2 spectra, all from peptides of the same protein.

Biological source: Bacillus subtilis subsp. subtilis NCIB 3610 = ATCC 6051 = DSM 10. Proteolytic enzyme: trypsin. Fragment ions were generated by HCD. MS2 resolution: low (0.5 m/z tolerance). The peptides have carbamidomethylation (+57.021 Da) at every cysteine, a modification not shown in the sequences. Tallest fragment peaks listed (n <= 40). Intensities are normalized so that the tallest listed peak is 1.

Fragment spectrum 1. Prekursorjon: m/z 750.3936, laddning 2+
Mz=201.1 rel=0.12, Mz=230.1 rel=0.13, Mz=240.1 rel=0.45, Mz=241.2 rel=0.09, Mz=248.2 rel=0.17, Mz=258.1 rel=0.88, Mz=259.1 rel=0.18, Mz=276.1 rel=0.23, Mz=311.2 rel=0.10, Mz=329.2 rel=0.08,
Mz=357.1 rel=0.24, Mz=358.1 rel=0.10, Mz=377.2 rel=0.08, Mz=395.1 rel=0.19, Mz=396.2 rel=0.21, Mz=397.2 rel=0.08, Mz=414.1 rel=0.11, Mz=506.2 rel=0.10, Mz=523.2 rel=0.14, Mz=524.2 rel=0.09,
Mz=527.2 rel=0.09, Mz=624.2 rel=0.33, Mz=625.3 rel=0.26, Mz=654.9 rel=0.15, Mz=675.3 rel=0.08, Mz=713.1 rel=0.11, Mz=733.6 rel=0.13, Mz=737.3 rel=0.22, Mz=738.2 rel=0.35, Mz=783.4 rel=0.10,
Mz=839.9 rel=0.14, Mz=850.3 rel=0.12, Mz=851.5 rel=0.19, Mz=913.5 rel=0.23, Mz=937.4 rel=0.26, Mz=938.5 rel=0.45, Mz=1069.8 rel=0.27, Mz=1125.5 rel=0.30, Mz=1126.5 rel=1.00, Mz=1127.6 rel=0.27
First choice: SSTVGMSILTQFTK
Certainty: almost certain
Close rivals: none
Peak labels: y2 248.2, y3 395.1, y4 523.2, y5 624.2, y6 737.3, y7 850.3, y8 937.4, y10 1125.5, b3 276.1, y2-H2O 230.1, y3-H2O 377.2, y4-NH3 506.2, b3-H2O 258.1, b4-H2O 357.1, b5-H2O 414.1

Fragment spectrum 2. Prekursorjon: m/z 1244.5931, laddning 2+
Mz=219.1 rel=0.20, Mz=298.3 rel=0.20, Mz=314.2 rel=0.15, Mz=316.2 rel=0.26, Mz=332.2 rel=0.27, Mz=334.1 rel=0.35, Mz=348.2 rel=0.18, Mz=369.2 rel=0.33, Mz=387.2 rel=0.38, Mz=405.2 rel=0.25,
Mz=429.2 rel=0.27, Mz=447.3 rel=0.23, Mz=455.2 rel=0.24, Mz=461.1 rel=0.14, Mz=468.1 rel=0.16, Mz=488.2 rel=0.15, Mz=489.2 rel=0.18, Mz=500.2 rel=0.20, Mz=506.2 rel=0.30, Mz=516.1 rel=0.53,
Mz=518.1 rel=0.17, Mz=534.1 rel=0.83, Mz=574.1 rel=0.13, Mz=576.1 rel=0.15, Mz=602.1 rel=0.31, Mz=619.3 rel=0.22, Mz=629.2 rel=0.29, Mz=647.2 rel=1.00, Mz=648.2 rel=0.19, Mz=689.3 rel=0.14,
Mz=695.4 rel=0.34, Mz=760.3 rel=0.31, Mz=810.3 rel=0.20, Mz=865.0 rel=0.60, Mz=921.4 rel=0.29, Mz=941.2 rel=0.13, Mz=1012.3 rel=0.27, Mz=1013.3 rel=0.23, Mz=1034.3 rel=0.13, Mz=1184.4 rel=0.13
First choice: EADAFILPGVGSFGDAMDNLGYTK
Certainty: almost certain
Close rivals: none
Peak labels: y4 468.1, y6 695.4, y7 810.3, y8 941.2, y9 1012.3, y11 1184.4, y17++ 865.0, y18++ 921.4, b3 316.2, b4 387.2, b5 534.1, b6 647.2, b7 760.3, b4-H2O 369.2, b5-H2O 516.1, b6-H2O 629.2, a5 506.2, a6 619.3, b6 M+1 648.2

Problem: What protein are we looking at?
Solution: Imidazole glycerol phosphate synthase subunit HisH (hisH, O34565).

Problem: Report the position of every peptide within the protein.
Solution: EADAFILPGVGSFGDAMDNLGYTK (37-60), SSTVGMSILTQFTK (190-203).

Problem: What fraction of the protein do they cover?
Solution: 38 of 212 residues covered (18%).